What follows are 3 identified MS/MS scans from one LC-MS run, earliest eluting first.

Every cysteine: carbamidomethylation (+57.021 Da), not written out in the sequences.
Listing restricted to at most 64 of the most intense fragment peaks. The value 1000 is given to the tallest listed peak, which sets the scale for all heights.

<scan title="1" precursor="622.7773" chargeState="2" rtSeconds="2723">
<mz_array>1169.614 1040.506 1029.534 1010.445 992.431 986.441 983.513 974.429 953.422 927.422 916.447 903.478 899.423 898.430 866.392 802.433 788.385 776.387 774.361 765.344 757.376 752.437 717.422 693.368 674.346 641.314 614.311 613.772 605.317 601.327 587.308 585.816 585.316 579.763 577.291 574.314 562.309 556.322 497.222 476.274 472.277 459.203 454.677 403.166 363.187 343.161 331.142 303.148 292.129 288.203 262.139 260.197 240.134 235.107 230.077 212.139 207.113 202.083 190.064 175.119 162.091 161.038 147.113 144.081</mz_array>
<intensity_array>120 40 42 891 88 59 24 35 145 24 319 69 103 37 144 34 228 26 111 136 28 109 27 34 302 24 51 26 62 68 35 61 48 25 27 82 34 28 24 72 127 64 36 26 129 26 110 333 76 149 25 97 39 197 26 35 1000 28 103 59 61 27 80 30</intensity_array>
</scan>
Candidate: SFGSTCQ(+0.98)LSEK - 99%
Peak assignments: 147.11 = y(1), 207.11 = a(2), 235.11 = b(2), 292.13 = b(3), 363.19 = y(3), 403.17 = int(CQ(+0.98)L), 476.27 = y(4), 587.31 = y(5)-H2O, 605.32 = y(5), 613.77 = prec-H2O^2, 765.34 = y(6), 866.39 = y(7), 953.42 = y(8), 992.43 = y(9)-H2O, 1010.45 = y(9)

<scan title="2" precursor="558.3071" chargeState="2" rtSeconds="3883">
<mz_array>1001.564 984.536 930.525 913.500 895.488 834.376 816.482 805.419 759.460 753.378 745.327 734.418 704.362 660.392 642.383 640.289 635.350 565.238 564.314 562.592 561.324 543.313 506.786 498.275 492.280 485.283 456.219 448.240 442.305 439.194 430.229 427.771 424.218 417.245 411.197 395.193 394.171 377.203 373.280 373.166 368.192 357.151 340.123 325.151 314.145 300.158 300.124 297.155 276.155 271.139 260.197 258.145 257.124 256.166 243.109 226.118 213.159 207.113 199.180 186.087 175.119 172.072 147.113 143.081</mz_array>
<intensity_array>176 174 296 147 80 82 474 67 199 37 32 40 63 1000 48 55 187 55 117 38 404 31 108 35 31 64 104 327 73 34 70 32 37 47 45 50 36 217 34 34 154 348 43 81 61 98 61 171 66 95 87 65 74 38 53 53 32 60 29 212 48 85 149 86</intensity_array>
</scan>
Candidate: (+43.01)-AANGVVLATEK - 99%
Peak assignments: 147.11 = y(1), 172.07 = int(NG), 186.09 = b(2), 213.16 = int(VL), 243.11 = int(ANG), 256.17 = int(GVV), 258.15 = y(2)-H2O, 271.14 = int(NGV), 276.16 = y(2), 340.12 = b(4)-NH3, 357.15 = b(4), 377.20 = y(3), 430.23 = y(4)-H2O, 439.19 = b(5)-NH3, 448.24 = y(4), 456.22 = b(5), 492.28 = y(10)-H2O^2, 543.31 = y(5)-H2O, 561.32 = y(5), 642.38 = y(6)-H2O, 660.39 = y(6), 759.46 = y(7), 816.48 = y(8), 913.50 = y(9)-NH3, 930.53 = y(9), 984.54 = y(10)-NH3, 1001.56 = y(10)

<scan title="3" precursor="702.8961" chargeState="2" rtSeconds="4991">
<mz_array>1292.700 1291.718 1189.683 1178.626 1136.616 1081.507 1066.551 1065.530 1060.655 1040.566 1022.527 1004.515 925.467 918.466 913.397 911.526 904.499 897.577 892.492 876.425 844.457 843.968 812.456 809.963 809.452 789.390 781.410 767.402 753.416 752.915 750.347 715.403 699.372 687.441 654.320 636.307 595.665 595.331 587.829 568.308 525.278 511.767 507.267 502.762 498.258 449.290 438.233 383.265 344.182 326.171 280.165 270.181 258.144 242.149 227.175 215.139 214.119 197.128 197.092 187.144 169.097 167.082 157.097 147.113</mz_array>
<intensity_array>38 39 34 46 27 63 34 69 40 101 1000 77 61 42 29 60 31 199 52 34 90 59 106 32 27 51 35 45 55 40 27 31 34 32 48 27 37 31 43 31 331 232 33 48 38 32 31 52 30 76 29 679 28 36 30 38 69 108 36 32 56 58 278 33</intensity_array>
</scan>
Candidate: (+43.01)-ILIPGTLEPGHSK - 99%
Peak assignments: 147.11 = y(1), 157.10 = b(1), 187.14 = int(TL-CO), 197.13 = int(TL-H2O), 215.14 = int(TL), 227.18 = int(LI), 270.18 = b(2), 326.17 = int(TLE-H2O), 344.18 = int(TLE), 383.27 = b(3), 498.26 = int(PGTLE), 502.76 = y(10)-H2O^2, 507.27 = y(5)-H2O, 511.77 = y(10)^2, 525.28 = y(5), 568.31 = y(11)^2, 636.31 = y(6)-H2O, 654.32 = y(6), 767.40 = y(7), 925.47 = y(9), 1004.52 = y(10)-H2O, 1022.53 = y(10)

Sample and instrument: organism=Homo sapiens. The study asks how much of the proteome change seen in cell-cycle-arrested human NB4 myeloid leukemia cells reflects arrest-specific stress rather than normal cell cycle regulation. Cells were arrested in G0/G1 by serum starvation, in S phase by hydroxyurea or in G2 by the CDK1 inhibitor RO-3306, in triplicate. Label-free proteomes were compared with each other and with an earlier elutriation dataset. Sample details: strain: NB4; material: cells; medium: RPMI-1640; method: label-free nanoLC-MS/MS, Q Exactive, Top10 HCD. The proteins were cleaved with trypsin. Frag. method: HCD.